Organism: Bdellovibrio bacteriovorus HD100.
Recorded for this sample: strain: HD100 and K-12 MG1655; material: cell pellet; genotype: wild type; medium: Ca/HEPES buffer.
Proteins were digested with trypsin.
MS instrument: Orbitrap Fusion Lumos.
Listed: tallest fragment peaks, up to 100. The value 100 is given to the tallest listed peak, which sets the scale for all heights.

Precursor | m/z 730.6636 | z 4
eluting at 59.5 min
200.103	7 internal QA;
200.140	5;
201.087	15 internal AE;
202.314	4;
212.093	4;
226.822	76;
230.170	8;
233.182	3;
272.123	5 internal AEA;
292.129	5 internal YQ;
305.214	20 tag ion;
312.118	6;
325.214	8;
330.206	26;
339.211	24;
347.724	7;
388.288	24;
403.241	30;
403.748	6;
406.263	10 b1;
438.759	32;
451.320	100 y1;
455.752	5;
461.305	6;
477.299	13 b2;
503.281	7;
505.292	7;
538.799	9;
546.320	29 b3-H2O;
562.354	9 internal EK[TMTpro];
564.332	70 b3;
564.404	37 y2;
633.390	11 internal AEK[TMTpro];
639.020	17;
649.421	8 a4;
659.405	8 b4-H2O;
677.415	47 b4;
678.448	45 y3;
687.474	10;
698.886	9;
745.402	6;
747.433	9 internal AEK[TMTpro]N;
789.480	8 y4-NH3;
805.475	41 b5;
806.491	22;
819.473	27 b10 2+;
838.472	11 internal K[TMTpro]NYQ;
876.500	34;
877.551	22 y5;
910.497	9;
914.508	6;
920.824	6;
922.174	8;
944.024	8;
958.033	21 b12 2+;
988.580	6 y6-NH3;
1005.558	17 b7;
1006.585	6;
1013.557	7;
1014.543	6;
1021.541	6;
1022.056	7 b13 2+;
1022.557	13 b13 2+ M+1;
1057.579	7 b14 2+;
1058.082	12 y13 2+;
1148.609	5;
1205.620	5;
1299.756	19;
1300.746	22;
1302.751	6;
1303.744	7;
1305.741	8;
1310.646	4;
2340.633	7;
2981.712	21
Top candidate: [TMTpro]-TASLQAEAEK[TMTpro]NYQAQNLK[TMTpro] [99%]
Modifications: a TMTpro tag on the N-terminus, a TMTpro tag on K10 and a TMTpro tag on K18 | Molecular formula: C109[13C]21H214N28[15N]6O40 | Theoretical neutral mass: 2918.6283 Da | Share of listed intensity explained: 53% | Bond coverage: 13 of 17 | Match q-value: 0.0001 | Protein: FHA domain-containing protein (Bd0474, Q6MQJ2) | Position in protein: 567-584 | Taxon: Bdellovibrio bacteriovorus | Order not shown by the fragments: A6-E7, A8-K10, N11-Y12